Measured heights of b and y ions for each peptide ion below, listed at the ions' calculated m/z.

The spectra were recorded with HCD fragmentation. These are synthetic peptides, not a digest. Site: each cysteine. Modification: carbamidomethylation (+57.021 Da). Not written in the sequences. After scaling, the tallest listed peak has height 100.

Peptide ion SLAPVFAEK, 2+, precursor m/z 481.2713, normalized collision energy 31
147.113; 8 y1 / 201.123; 100 b2 / 272.160; 13 b3 / 276.155; 6 y2 / 297.168; 1 y5^2 /
345.695; 47 y6^2 / 347.193; 14 y3 / 369.213; 1 b4 / 381.213; 6 y7^2 / 494.261; 37 y4 /
593.329; 14 y5 / 690.382; 87 y6 / 761.419; 62 y7 / 874.503; 1 y8

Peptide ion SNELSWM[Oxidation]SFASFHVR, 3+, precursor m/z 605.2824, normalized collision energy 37
175.119; 34 y1 / 202.082; 67 b2 / 206.127; 4 y3^2 / 274.187; 17 y2 / 331.125; 35 b3 /
411.246; 24 y3 / 549.263; 8 y9^2 / 558.315; 17 y4 / 645.347; 49 y5 / 716.384; 74 y6 /
863.452; 56 y7 / 950.484; 100 y8 / 1097.520; 21 y9

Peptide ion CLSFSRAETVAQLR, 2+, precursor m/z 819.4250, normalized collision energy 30
175.119; 100 y1 / 274.122; 38 b2 / 288.203; 20 y2 / 361.154; 40 b3 / 416.262; 12 y3 /
487.299; 20 y4 / 522.301; 13 y9^2 / 586.367; 11 y5 / 611.798; 11 b11^2 / 675.827; 13 b12^2 /
682.868; 16 y12^2 / 687.415; 46 y6 / 816.457; 21 y7 / 887.495; 60 y8 / 951.435; 37 b8 /
1052.483; 15 b9 / 1151.551; 34 b10 / 1222.589; 44 b11 / 1350.647; 47 b12 / 1463.731; 38 b13

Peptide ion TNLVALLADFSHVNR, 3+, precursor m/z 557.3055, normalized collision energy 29
175.119; 4 y1 / 216.098; 100 b2 / 263.148; 2 y4^2 / 289.162; 10 y2 / 306.664; 1 y5^2 /
329.182; 46 b3 / 380.198; 5 y6^2 / 388.230; 8 y3 / 428.250; 7 b4 / 437.712; 9 y7^2 /
473.230; 25 y8^2 / 499.287; 3 b5 / 525.289; 12 y4 / 529.773; 46 y9^2 / 586.315; 34 y10^2 /
612.321; 20 y5 / 621.833; 93 y11^2 / 671.367; 42 y12^2 / 727.909; 22 y13^2 / 759.390; 20 y6 /
784.931; 1 y14^2 / 874.417; 31 y7 / 945.454; 49 y8 / 1058.538; 23 y9 / 1171.622; 4 y10 /
1242.659; 5 y11

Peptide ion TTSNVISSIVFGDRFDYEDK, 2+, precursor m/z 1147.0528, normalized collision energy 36
147.113; 40 y1 / 203.103; 70 b2 / 262.140; 26 y2 / 404.178; 72 b4 / 503.246; 100 b5 /
972.442; 37 y7 / 1144.491; 30 y9 / 1291.559; 38 y10 / 1390.627; 46 y11 / 1590.743; 22 y13 /
1677.776; 73 y14 / 1790.859; 45 y15

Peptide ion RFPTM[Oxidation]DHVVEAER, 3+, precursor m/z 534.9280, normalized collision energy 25
175.119; 17 y1 / 375.199; 9 y3 / 420.222; 21 y7^2 / 451.203; 75 b7^2 / 477.736; 4 y8^2 /
500.737; 48 b8^2 / 504.241; 20 y4 / 550.271; 15 b9^2 / 601.777; 2 y10^2 / 603.310; 100 y5 /
614.793; 10 b10^2 / 649.313; 4 b5 / 650.304; 12 y11^2 / 650.311; 12 b11^2 / 702.378; 40 y6 /
714.832; 13 b12^2 / 723.838; 5 y12^2 / 764.340; 16 b6 / 839.437; 2 y7 / 901.398; 8 b7 /
954.464; 2 y8

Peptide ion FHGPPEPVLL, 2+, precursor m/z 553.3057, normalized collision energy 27
132.102; 9 y1 / 245.186; 52 y2 / 285.135; 3 b2 / 333.156; 1 b6^2 / 342.156; 1 b3 /
381.682; 31 b7^2 / 431.216; 16 b8^2 / 441.307; 8 y4 / 487.758; 20 b9^2 / 536.262; 1 b5 /
665.304; 27 b6 / 762.357; 3 b7 / 861.425; 100 b8 / 974.509; 14 b9

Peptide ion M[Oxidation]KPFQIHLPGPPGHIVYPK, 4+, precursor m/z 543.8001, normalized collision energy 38
147.113; 46 y1 / 244.166; 100 y2 / 276.138; 15 b2 / 373.190; 23 b3 / 381.204; 6 b6^2 /
407.229; 25 y3 / 407.235; 25 y7^2 / 449.734; 20 b7^2 / 504.287; 33 y9^2 / 506.276; 19 b8^2 /
518.606; 11 b14^3 / 581.324; 12 y11^2 / 583.313; 17 b10^2 / 761.401; 13 b6 / 910.515; 23 y8 /
1007.567; 8 y9 / 1064.589; 10 y10 / 1161.641; 9 y11

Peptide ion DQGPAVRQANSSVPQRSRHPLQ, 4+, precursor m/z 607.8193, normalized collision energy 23
147.076; 8 y1 / 244.093; 19 b2 / 301.114; 5 b3 / 559.812; 1 y9^2 / 568.273; 1 b6 /
621.002; 6 y16^3 / 652.863; 2 y11^2 / 654.024; 2 y17^3 / 677.703; 2 y18^3 / 696.379; 3 y12^2 /
710.054; 26 y19^3 / 723.706; 4 b20^3 / 729.061; 100 y20^3 / 753.400; 3 y13^2 / 761.400; 1 b21^3 /
788.919; 2 y14^2